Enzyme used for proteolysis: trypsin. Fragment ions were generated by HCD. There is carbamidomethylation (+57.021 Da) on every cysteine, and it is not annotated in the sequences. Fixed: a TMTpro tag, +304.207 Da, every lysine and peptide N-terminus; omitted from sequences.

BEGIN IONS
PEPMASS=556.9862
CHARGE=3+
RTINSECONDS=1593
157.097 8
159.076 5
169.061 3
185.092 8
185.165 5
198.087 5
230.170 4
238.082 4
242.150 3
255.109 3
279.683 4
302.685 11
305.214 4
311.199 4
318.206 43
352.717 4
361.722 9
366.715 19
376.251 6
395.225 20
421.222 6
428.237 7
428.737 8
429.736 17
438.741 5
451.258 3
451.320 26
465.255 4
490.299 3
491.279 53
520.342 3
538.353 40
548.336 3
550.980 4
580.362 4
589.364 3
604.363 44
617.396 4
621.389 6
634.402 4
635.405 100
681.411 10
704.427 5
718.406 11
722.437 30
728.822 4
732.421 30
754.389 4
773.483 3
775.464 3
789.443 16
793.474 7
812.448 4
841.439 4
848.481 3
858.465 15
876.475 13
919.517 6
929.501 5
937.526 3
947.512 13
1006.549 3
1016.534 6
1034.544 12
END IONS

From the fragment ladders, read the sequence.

Precursor m/z 556.9862, charge 3+, neutral mass 1667.937 Da.

Series: y; read from: C-terminus; start: water plus a proton (19.018):
y1 451.320: +432.302 = K(+304.21)
y2 538.353: +87.033 = S
y3 635.405: +97.052 = P
y4 722.437: +87.032 = S
y5 793.474: +71.037 = A
y7 937.526: +144.052 = a gap that may be G + S (this step gives no order)
From the last y ion up to MH+: 731.42 = a stretch that the mass alone does not identify

b series (read from the N-terminus; start 1.007, a proton):
b1 376.251: +375.244 = A with the terminal +304.21
b2 491.279: +115.028 = D
b3 604.363: +113.084 = L/I
b4 732.421: +128.058 = Q
b5 789.443: +57.022 = G
b6 876.475: +87.032 = S
b7 947.512: +71.037 = A
b8 1034.544: +87.032 = S
Interval from the last b ion to the full peptide (MH+ less H2O): 616.39 = a stretch that the mass alone does not identify

We match the spectrum to ADLQGSASPSK, calculated mass 1667.934 Da. The steps do not tell L from I, so the letters chosen there are not shown by the ladders.

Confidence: 0.99
Peaks accounted for: 451.320 = y1; 538.353 = y2; 635.405 = y3; 318.206 = y3++; 722.437 = y4; 361.722 = y4++; 793.474 = y5; 937.526 = y7; 376.251 = b1; 491.279 = b2; 604.363 = b3; 732.421 = b4; 789.443 = b5; 876.475 = b6; 947.512 = b7; 1034.544 = b8; 520.342 = y2-H2O; 617.396 = y3-H2O; 704.427 = y4-H2O; 352.717 = y4-H2O++; 775.464 = y5-H2O; 919.517 = y7-H2O; 858.465 = b6-H2O; 929.501 = b7-H2O; 1016.534 = b8-H2O; 848.481 = a6; 1006.549 = a8; 550.980 = parent-H2O+++; 157.097 = internal SP-CO; 159.076 = internal SA; 185.092 = internal SP; 242.150 = internal LQ; 305.214 = tag ion